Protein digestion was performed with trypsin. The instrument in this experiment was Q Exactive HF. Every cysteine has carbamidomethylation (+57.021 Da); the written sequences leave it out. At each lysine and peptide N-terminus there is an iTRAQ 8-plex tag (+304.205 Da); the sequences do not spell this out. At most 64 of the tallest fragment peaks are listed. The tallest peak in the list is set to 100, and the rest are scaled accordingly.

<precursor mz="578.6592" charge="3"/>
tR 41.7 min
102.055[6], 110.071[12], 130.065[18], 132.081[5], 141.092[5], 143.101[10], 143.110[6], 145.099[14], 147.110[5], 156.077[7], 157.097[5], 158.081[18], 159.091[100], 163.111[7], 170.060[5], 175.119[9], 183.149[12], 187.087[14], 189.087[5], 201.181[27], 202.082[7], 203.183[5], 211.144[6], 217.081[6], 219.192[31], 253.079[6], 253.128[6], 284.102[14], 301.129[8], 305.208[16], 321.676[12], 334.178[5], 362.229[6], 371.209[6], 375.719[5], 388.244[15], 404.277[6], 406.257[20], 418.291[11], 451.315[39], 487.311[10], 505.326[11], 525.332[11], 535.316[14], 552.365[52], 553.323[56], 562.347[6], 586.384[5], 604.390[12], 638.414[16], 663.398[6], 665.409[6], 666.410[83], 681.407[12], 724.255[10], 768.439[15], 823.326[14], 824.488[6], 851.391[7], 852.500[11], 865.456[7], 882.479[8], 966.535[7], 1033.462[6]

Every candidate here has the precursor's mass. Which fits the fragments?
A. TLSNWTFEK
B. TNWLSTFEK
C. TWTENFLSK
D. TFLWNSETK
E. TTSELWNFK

Select D (TFLWNSETK).

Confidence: 0.99
Fragment matches:
102.055	imm. E
159.091	imm. W
189.087	internal SE-CO
202.082	internal NS
217.081	internal SE
301.129	internal WN
375.719	y4-H2O 2+
406.257	b1
451.315	y1
525.332	a2
535.316	b2-H2O
552.365	y2
553.323	b2
638.414	a3
663.398	y3-H2O
666.410	b3
681.407	y3
768.439	y4
852.500	b4
865.456	y5-NH3
882.479	y5
966.535	b5